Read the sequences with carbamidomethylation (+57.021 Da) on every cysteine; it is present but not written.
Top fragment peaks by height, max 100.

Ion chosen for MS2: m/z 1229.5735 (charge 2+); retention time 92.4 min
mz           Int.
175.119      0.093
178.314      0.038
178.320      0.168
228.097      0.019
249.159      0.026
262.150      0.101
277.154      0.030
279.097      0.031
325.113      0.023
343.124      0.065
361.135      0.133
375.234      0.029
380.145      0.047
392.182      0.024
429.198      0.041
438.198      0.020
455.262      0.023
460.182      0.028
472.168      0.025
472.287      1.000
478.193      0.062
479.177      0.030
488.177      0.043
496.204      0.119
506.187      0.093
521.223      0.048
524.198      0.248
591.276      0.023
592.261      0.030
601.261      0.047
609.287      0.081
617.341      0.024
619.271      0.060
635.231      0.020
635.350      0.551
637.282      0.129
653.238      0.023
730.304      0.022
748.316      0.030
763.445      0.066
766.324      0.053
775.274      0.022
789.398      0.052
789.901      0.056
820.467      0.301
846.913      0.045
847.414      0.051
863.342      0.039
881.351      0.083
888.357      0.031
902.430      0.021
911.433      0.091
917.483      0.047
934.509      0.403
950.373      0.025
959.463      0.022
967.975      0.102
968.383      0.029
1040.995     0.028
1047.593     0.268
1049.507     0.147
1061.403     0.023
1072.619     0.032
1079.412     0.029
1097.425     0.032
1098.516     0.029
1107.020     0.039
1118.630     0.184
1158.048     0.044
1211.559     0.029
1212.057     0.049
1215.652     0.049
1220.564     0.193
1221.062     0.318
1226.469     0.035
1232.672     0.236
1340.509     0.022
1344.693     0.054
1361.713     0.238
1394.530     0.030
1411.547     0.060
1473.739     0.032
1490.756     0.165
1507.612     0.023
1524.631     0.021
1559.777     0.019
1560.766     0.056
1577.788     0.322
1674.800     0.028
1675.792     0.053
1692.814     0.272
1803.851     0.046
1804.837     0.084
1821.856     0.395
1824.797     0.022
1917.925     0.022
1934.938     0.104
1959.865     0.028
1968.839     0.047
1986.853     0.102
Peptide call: GSTDYIEDSEENALNGKYPLSR
Confidence: 0.99
Modifications: none; Calculated mass: 2457.1296 Da; Precursor mass error: +1.2 ppm; Explained intensity: 90%; Backbone bonds with an ion: 19 of 21; Measured neutral mass: 2457.132 Da; Order taken from the database: G1-T3
Peaks accounted for: 175.119 y1, 262.150 y2, 375.234 y3, 472.287 y4, 635.350 y5, 763.445 y6, 820.467 y7, 934.509 y8, 1047.593 y9, 1118.630 y10, 1232.672 y11, 1361.713 y12, 1490.756 y13, 1577.788 y14, 789.398 y14 2+, 1692.814 y15, 846.913 y15 2+, 1821.856 y16, 911.433 y16 2+, 1934.938 y17, 967.975 y17 2+, 1049.507 y18 2+, 1107.020 y19 2+, 361.135 b4, 524.198 b5, 637.282 b6, 766.324 b7, 881.351 b8, 968.383 b9, 1097.425 b10, 1226.469 b11, 1340.509 b12, 1411.547 b13, 1524.631 b14, 1986.853 b18, 455.262 y4-NH3, 617.341 y5-H2O, 917.483 y8-NH3, 1215.652 y11-NH3, 1344.693 y12-NH3, 1473.739 y13-NH3, 1559.777 y14-H2O, 1560.766 y14-NH3, 1674.800 y15-H2O, 1675.792 y15-NH3, 1803.851 y16-H2O, 1804.837 y16-NH3, 902.430 y16-H2O 2+, 1917.925 y17-NH3, 959.463 y17-NH3 2+, 1040.995 y18-NH3 2+, 1098.516 y19-NH3 2+, 228.097 b3-H2O, 343.124 b4-H2O, 506.187 b5-H2O, 619.271 b6-H2O, 748.316 b7-H2O, 863.342 b8-H2O, 950.373 b9-H2O, 1079.412 b10-H2O, 1394.530 b13-NH3, 1507.612 b14-NH3, 1968.839 b18-H2O, 496.204 a5, 609.287 a6, 1220.564 p-H2O 2+, 1221.062 p-NH3 2+, 249.159 internal-YI-CO, 277.154 internal-YI, 279.097 internal-DY, 380.145 internal-TDY, 392.182 internal-DYI, 521.223 internal-DYIE, 789.901 y14 2+ isotope, 847.414 y15 2+ isotope

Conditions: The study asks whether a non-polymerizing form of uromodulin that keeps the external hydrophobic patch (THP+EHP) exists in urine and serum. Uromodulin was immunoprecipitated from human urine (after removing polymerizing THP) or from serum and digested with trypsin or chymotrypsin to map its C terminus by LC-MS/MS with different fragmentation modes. Sample details: organism: Homo sapiens; method: Orbitrap Fusion Lumos, trypsin digest, EThcD. Cleavage enzyme: trypsin. Note that fragmentation was by HCD.